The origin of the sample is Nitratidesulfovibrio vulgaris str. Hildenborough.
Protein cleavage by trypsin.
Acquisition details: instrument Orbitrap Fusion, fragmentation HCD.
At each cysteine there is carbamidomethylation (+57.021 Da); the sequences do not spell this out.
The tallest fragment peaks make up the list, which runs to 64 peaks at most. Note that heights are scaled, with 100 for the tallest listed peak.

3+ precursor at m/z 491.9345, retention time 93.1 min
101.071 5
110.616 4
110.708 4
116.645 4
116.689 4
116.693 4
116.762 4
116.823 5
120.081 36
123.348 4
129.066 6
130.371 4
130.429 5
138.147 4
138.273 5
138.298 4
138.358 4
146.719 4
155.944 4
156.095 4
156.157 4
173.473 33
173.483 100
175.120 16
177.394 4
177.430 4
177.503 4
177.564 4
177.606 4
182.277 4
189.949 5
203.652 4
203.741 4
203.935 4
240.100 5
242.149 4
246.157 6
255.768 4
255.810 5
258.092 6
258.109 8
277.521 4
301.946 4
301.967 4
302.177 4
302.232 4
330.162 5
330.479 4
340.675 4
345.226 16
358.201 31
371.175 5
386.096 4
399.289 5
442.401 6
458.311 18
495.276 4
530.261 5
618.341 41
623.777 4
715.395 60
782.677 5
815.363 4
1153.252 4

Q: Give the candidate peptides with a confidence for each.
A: GAEQILFPCLVAR
Assignment confidence: 99%
Close rivals: none found

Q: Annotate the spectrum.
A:
- a2, 101.07
- imm F, 120.08
- b2, 129.07
- y1, 175.12
- b3-H2O, 240.10
- int(QI), 242.15
- y2, 246.16
- int(PC), 258.09
- b3, 258.11
- y3, 345.23
- y6²⁺, 358.20
- int(PCL), 371.18
- y4, 458.31
- y5, 618.34
- y6, 715.40